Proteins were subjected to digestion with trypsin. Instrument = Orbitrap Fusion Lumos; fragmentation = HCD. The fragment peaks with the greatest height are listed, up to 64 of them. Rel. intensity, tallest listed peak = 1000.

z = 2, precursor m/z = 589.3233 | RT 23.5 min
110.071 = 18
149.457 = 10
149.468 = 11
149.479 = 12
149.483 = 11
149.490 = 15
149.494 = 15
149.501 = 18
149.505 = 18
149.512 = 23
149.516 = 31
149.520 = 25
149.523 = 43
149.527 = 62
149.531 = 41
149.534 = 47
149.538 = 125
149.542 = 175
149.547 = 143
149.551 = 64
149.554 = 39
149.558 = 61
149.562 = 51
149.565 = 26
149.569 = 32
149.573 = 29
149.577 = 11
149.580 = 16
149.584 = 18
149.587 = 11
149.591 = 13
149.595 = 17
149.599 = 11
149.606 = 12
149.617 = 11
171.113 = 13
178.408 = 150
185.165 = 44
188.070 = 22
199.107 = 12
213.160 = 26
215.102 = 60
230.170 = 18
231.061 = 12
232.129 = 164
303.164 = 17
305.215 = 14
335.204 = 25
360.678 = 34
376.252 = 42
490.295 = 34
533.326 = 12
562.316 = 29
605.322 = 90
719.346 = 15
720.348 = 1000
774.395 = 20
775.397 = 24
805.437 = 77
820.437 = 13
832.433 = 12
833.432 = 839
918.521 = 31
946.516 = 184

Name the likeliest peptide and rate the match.
[TMTpro]-ANDDIIVN - 0.99

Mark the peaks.
232.129 (y2 +VN); 376.252 (b1 +[TMTpro]-A); 490.295 (b2 +N); 605.322 (b3 +D); 720.348 (b4 +D); 833.432 (b5 +I); 946.516 (b6 +I); 215.102 (y2-NH3); 805.437 (a5); 918.521 (a6); 185.165 (internal-IV-CO); 213.160 (internal-IV); 231.061 (internal-DD); 305.215 (cleaved tag)

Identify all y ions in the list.
y2.

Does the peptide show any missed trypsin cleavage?
Zero.